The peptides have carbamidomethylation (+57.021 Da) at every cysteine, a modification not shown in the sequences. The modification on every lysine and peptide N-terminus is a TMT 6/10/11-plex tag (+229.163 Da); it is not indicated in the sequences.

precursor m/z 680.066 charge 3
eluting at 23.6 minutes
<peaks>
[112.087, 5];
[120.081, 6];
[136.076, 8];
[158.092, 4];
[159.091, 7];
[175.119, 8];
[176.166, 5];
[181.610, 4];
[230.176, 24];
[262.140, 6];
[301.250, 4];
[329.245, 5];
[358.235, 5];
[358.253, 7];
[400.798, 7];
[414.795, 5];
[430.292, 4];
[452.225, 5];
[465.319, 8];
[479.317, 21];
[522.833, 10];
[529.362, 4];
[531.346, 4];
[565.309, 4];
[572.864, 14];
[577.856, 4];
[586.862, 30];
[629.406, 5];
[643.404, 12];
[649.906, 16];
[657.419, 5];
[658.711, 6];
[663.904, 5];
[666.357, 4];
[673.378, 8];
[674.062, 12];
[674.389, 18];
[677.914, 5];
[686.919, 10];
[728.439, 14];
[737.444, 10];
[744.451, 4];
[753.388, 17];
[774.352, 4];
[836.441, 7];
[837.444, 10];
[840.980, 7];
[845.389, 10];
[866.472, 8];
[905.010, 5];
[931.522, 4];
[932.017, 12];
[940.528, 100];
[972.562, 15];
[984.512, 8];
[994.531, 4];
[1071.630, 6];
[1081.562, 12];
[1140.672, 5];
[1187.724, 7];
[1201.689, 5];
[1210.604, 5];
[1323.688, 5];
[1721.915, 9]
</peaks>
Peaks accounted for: 586.862: b6^2; 479.317: b4^2; 674.389: prec-17^3; 753.388: y7; 728.439: b9-18^2; 674.062: prec-18^3; 643.404: b7^2; 1081.562: y10; 686.919: b8^2; 737.444: b9^2; 522.833: b5^2; 866.472: y8; 175.119: y1; 136.076: imm Y; 840.980: y13^2; 358.253: b2^2; 452.225: y4; 677.914: b8-18^2; 1323.688: y12; 358.235: b1; 414.795: b3^2; 1210.604: y11; 112.087: imm R-17; 565.309: y5; 577.856: b6-18^2; 666.357: y6; 158.092: y1-17; 994.531: y9
Candidate: QKLESQISTLYGGR (confidence 99%)
Modified residues: only the fixed ones | Elemental formula: C84[13C]8H154N22[15N]2O27 | Intensity explained: 42% | Bond coverage: 11 of 13 | Measured neutral mass: 2037.176 Da

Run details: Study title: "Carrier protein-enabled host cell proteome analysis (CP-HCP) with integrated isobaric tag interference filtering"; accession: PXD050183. Source organism: Escherichia coli. Sample details: strain: DH5-alpha; material: cell lysate digest; medium: LB broth. Proteolytic enzyme: trypsin. Instrument and fragmentation method: Orbitrap Fusion, HCD.